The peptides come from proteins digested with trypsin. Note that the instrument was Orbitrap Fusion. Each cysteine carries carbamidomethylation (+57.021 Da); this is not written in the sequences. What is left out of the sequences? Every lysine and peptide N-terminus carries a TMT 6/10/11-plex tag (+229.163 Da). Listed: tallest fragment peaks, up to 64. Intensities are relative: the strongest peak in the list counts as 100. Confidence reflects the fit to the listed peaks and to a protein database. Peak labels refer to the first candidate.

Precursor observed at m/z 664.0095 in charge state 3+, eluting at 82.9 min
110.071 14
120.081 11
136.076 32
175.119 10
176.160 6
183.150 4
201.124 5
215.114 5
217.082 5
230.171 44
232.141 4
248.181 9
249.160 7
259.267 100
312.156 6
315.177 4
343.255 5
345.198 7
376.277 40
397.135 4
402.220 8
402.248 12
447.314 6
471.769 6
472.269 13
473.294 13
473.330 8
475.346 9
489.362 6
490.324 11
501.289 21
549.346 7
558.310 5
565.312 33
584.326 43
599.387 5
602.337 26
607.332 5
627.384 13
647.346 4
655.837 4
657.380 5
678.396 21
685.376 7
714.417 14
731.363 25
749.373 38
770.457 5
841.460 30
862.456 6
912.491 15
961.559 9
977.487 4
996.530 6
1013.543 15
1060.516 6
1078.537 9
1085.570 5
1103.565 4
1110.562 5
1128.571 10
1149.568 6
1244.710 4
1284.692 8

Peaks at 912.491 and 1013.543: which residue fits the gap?
The two peaks differ by 101.052; this matches threonine (T), residue mass 101.048.

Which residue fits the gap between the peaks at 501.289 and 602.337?
The separation is 101.048, consistent with threonine (T) at residue mass 101.048.

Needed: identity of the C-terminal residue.
It is arginine (R).

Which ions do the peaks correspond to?
y1 at 175.119, y2 at 232.141, y4 at 402.248, y5 at 565.312, y6 at 678.396, y7 at 841.460, y8 at 912.491, y9 at 1013.543, y10 at 1128.571, b1 at 345.198, b2 at 402.220, b3 at 501.289, b4 at 602.337, b5 at 749.373, b6 at 862.456, b7 at 977.487, b8 at 1078.537, b9 at 1149.568, y2-NH3 at 215.114, y10-H2O at 1110.562, b4-H2O at 584.326, b5-CH4SO at 685.376, b5-H2O at 731.363, b8-H2O at 1060.516, b9-CH4SO at 1085.570, a3 at 473.294, int. VT at 201.124, int. DT at 217.082, immonium Y at 136.076, intact tag at 230.171

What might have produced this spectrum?
N[+0.9840]GVTM[+15.9949]LDTAYIYGIGR
Est. probability: 99%
Competing matches: none close

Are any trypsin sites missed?
Zero.

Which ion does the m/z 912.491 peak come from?
m/z 912.491 is labelled y8, which refers to the last 8 residues (AYIYGIGR), charge 1+.